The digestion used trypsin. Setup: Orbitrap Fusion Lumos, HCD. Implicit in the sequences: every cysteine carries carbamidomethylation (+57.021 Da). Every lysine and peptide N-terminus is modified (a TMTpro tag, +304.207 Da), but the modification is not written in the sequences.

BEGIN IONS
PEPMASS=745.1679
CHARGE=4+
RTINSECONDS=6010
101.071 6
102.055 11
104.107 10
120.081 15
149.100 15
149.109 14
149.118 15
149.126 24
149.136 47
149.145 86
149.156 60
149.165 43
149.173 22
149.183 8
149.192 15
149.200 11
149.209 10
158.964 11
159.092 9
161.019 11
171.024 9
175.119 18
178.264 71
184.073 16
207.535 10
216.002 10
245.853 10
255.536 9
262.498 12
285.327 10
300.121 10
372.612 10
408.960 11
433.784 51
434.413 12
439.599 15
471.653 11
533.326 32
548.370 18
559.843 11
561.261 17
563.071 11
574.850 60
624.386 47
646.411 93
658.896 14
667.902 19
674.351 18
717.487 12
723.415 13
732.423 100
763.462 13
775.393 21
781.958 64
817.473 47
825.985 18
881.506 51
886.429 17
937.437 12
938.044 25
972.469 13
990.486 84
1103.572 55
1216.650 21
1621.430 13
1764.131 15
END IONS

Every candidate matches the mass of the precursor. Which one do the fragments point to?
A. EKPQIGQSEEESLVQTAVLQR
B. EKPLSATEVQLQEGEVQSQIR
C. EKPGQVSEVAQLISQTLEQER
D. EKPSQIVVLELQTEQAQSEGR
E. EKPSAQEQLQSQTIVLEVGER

The answer is C. Matched b and y fragment ions: 2 for A, 2 for B, 16 for C, 2 for D and 2 for E.

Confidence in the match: 98%
Interpreted peaks:
175.119 → y(1)
561.261 → y(4)
674.351 → y(5)
775.393 → y(6)
990.486 → y(8)
1103.572 → y(9)
1216.650 → y(10)
433.784 → b(2)^2
574.850 → b(5)^2
624.386 → b(6)^2
667.902 → b(7)^2
732.423 → b(8)^2
781.958 → b(9)^2
817.473 → b(10)^2
881.506 → b(11)^2
938.044 → b(12)^2
886.429 → y(7)-NH3
972.469 → y(8)-H2O
658.896 → b(7)-H2O^2
723.415 → b(8)-H2O^2
101.071 → imm Q
102.055 → imm E